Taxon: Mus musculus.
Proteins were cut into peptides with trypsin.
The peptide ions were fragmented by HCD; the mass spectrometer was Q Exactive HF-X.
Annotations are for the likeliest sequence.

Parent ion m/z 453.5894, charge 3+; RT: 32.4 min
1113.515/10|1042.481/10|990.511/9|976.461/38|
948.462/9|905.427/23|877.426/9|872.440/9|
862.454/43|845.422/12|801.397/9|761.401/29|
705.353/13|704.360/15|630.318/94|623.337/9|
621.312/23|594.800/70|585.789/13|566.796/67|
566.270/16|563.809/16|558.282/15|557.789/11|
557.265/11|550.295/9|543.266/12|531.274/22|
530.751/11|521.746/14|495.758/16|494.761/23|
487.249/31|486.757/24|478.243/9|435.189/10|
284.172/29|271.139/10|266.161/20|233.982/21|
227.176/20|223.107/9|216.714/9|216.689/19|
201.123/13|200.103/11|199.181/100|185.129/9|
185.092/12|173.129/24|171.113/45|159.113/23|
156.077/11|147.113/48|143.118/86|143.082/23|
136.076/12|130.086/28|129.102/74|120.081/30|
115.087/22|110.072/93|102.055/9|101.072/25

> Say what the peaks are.
147.113 y(1) +K, 761.401 y(6), 862.454 y(7) +T, 990.511 y(8) +Q, 495.758 y(8)^2, 531.274 y(9)^2 +A, 566.796 y(10)^2 +A, 623.337 y(11)^2 +I, 227.176 b(2) +LI, 129.102 y(1)-18, 130.086 y(1)-17, 845.422 y(7)-17, 486.757 y(8)-18^2, 487.249 y(8)-17^2, 557.789 y(10)-18^2, 558.282 y(10)-17^2, 199.181 a(2), 271.139 int. AAQ, 101.072 imm. Q

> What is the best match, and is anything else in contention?
1) LIAAQTGTRWNK, probability 0.99

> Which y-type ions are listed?
y1, y6, y7, y8, y9, y10 and y11.

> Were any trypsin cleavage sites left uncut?
Yes, 1: after R9.

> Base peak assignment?
mz=199.181; ion=a(2); description=the first 2 residues (LI), charge 1+, minus CO